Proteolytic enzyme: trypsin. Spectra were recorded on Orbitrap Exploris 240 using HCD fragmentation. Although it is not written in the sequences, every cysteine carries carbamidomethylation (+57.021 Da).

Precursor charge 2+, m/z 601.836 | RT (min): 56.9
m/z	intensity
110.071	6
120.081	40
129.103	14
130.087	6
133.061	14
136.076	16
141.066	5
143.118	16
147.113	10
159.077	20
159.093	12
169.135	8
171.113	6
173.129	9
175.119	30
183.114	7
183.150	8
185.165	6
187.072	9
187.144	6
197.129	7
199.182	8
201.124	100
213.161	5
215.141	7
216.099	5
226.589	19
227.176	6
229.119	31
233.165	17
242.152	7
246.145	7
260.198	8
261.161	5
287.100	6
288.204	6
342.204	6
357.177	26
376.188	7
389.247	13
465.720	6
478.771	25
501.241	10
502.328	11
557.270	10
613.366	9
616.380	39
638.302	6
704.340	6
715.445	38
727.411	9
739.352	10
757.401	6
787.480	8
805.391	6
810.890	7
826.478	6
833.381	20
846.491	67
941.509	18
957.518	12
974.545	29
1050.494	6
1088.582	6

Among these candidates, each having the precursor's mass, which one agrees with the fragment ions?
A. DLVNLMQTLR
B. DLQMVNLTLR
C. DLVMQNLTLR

B, which is DLQMVNLTLR. How many b and y ions does each candidate match? 5 for A, 10 for B and 7 for C.

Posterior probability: 99%
Identified fragments: 175.119 [y1], 187.144 [int(LT-CO)], 197.129 [int(LT-H2O)], 201.124 [a2], 215.141 [int(LT)], 229.119 [b2], 242.152 [int(LQ)], 288.204 [y2], 357.177 [b3], 389.247 [y3], 478.771 [y8-H2O++], 502.328 [y4], 616.380 [y5], 715.445 [y6], 846.491 [y7], 957.518 [y8-NH3], 974.545 [y8]